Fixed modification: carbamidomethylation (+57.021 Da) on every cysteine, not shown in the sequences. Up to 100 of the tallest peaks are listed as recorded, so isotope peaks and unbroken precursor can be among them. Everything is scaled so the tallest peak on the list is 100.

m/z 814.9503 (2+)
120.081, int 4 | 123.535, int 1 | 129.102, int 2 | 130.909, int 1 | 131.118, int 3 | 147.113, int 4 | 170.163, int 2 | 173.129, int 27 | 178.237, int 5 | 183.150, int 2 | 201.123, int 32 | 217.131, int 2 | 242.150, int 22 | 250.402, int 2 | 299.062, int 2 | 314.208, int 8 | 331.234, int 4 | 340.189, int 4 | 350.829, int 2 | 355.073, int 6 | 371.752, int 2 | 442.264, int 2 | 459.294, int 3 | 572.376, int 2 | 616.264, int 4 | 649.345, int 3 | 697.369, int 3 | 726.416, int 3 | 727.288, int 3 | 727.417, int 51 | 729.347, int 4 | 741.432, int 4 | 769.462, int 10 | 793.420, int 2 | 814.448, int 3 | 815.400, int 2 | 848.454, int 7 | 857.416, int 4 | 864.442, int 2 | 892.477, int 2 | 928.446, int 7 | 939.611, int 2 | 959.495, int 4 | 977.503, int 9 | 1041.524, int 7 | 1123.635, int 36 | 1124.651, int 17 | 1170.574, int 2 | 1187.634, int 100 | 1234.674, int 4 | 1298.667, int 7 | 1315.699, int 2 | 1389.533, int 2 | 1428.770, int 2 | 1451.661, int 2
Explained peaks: 147.113 y1+; 331.234 y3+; 459.294 y4+; 572.376 y5+; 848.454 y7+; 977.503 y8+; 1187.634 y10+; 1315.699 y11+; 1428.770 y12+; 201.123 b2+; 314.208 b3+; 442.264 b4+; 1298.667 b11+; 129.102 y1-H2O+; 959.495 y8-H2O+; 1123.635 y10-CH4SO+; 649.345 y11-H2O++; 1234.674 b11-CH4SO+; 173.129 a2+; 242.150 internal IQ; 340.189 internal PLE; 616.264 internal PLEM[+15.9949]E; 729.347 internal PLEM[+15.9949]EI
Assignment: SIIQPLEM[+15.9949]EIQALK 0.99
Mods: oxidation on M8 | Elemental formula: C72H125N17O23S | Precursor error: +0.3 ppm | Matched intensity: 64% | Bond coverage: 9 of 13 | From protein: Rab GTPase-binding effector protein 1 isoform X1 (LOC113502180, A0A7E5WFD3) | Position in protein: 167-180 | Residues the ladder does not order: S1-I2, P5-L6, M8-E9, A12-L13

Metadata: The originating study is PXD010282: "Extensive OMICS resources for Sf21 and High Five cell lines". Species in the dataset: Spodoptera frugiperda and Trichoplusia ni. Experimental condition: strain: High Five; material: cells; extract: tryptic peptides, high pH reversed-phase prefractionated; method: MaxQuant Andromeda peak list, HCD FTMS. Proteins were cut into peptides with trypsin. Fragment peaks have been charge-reduced to 1+ wherever their charge could be determined.